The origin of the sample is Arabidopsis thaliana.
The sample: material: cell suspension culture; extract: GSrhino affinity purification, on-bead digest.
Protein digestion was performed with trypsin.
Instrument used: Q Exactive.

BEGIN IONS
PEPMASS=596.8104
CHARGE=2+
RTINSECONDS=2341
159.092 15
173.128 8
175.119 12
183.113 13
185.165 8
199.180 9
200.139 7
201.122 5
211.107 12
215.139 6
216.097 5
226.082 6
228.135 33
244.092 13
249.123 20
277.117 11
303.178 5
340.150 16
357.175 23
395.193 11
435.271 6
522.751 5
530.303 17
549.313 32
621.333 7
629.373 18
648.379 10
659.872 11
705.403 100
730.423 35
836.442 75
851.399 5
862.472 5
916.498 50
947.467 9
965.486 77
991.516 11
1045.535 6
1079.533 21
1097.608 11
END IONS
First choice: FEWTVNIQR
P(correct): 99%
Lower-ranked matches: none found
PTMs: none; Elemental formula: C55H81N15O15; Share of listed intensity explained: 25%; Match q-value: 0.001; Measured neutral mass: 1191.606 Da
Annotated peaks:
y7	916.498
y6	730.423
a2	249.123
y5	629.373
y4	530.303
imm(W)	159.092
y1	175.119
b2	277.117
y8	1045.535
y2	303.178
Another precursor seems to contribute: LNEMGVNFLR, charge 2, m/z 596.81; its peaks: b2 228.135, b3 357.175, y3 435.271, y4 549.313, y5 648.379, y6 705.403, y7 836.442, y8 965.486, y9 1079.533